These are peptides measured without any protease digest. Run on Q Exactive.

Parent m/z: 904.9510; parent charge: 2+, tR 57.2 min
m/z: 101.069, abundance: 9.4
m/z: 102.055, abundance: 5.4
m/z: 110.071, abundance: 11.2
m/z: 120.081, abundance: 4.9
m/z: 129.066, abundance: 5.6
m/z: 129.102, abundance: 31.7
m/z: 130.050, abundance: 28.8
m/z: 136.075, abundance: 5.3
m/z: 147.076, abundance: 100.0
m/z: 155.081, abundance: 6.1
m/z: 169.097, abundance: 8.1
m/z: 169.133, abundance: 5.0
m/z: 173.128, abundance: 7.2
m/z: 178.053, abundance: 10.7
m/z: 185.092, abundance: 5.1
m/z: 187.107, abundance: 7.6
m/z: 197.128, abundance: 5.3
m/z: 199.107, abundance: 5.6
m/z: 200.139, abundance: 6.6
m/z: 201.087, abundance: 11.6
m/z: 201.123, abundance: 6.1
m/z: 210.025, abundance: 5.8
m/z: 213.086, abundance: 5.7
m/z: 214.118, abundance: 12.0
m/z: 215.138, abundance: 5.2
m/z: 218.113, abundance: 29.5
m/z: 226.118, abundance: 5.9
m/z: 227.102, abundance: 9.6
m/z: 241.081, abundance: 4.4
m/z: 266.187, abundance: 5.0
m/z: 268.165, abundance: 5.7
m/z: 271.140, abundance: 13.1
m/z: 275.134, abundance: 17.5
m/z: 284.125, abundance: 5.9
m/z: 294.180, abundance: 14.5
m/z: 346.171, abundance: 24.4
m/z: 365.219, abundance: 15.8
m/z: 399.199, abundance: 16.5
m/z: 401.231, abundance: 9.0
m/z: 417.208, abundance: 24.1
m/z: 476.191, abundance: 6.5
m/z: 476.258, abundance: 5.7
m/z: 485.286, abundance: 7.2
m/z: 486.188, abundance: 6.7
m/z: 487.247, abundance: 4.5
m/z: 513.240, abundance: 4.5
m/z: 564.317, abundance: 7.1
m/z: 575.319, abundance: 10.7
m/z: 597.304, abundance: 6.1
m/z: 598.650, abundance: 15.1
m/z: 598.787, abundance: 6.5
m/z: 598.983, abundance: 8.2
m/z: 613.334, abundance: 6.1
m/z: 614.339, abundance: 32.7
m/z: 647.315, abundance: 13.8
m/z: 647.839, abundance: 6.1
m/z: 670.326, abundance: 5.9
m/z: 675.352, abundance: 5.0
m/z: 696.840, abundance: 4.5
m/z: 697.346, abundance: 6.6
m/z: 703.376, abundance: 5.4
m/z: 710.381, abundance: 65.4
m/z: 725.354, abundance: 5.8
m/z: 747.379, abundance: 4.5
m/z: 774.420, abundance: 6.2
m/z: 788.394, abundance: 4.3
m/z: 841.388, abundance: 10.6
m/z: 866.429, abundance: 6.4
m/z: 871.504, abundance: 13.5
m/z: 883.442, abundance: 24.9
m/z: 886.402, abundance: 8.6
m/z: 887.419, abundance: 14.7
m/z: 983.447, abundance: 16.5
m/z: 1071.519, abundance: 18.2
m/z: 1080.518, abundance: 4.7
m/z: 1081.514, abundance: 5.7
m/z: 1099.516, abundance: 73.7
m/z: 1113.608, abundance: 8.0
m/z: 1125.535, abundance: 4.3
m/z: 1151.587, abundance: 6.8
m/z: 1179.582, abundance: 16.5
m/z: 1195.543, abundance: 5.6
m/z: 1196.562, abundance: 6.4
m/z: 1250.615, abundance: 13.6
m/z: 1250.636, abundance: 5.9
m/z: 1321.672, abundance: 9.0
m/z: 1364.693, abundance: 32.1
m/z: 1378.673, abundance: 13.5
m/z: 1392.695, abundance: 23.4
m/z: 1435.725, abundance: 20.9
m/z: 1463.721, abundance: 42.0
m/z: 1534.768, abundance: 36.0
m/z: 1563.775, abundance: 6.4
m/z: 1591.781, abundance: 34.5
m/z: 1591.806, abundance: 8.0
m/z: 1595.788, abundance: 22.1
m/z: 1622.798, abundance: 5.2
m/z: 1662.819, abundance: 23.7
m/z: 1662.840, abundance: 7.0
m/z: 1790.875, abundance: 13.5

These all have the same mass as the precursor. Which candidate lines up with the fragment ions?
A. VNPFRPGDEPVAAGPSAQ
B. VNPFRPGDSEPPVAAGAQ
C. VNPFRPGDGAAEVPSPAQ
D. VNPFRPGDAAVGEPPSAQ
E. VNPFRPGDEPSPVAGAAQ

The answer is B. Looking at matched b and y ions, we get 9 for A, 21 for B, 9 for C, 9 for D and 18 for E.

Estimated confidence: 99%
Marked peaks:
- 101.069: immonium Q
- 102.055: immonium E
- 120.081: immonium F
- 129.066: y1-H2O+
- 130.050: y1-NH3+
- 147.076: y1+
- 155.081: int PG
- 169.133: int PV-CO
- 197.128: int PV
- 199.107: int EP-CO
- 201.087: y2-NH3+
- 214.118: b2+
- 218.113: y2+
- 227.102: int EP
- 268.165: int PVA
- 271.140: int AAGA
- 275.134: y3+
- 294.180: int PPV
- 346.171: y4+
- 365.219: int PPVA
- 401.231: int PFR
- 417.208: y5+
- 598.787: b11++
- 613.334: y7+
- 614.339: b5+
- 647.315: b12++
- 670.326: int PFRPGD
- 696.840: b13++
- 697.346: b13++ isotope
- 710.381: y8+
- 883.442: b8+
- 1071.519: a10+
- 1081.514: b10-H2O+
- 1099.516: b10+
- 1196.562: b11+
- 1364.693: a13+
- 1392.695: b13+
- 1435.725: a14+
- 1463.721: b14+
- 1534.768: b15+
- 1591.781: b16+
- 1595.788: y16+
- 1662.819: b17+